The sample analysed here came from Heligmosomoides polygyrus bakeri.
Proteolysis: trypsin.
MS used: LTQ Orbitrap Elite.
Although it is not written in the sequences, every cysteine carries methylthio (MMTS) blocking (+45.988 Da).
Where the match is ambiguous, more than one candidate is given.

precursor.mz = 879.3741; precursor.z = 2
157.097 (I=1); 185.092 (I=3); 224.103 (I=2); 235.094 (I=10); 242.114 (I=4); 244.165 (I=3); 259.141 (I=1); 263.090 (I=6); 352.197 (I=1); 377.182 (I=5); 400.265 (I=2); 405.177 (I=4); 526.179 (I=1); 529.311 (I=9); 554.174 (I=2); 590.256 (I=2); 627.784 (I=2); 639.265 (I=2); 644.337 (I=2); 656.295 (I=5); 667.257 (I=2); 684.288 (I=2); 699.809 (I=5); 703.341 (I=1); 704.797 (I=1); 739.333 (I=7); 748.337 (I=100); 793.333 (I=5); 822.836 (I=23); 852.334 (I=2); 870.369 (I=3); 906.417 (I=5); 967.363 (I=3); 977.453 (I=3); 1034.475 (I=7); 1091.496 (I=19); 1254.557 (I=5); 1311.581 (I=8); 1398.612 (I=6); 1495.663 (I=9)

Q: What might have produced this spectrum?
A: ICPSGYGGALCDERPK [99%]

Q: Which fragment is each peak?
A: y2 244.165 | y3 400.265 | y4 529.311 | y5 644.337 | y6 793.333 | y7 906.417 | y8 977.453 | y9 1034.475 | y10 1091.496 | y11 1254.557 | y11++ 627.784 | y12 1311.581 | y12++ 656.295 | y13 1398.612 | y13++ 699.809 | y14 1495.663 | y14++ 748.337 | y15++ 822.836 | b2 263.090 | b6 667.257 | b9 852.334 | y14-H2O++ 739.333 | a2 235.094 | a6 639.265 | precursor-H2O++ 870.369 | internal PS-CO 157.097 | internal PS 185.092 | internal PSG-H2O 224.103 | internal PSG 242.114 | internal PSGY 405.177

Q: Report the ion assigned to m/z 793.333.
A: The signal at m/z 793.333 is annotated y6: the last 6 residues (CDERPK), charge 1+.

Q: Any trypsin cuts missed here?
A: No site was missed.

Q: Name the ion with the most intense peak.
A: m/z 748.337 is assigned as y14++, that is, the last 14 residues (PSGYGGALCDERPK), charge 2+.

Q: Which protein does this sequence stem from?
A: Metalloendopeptidase (HPBE_LOCUS16642, A0A183G4Z8), residues 777 to 792.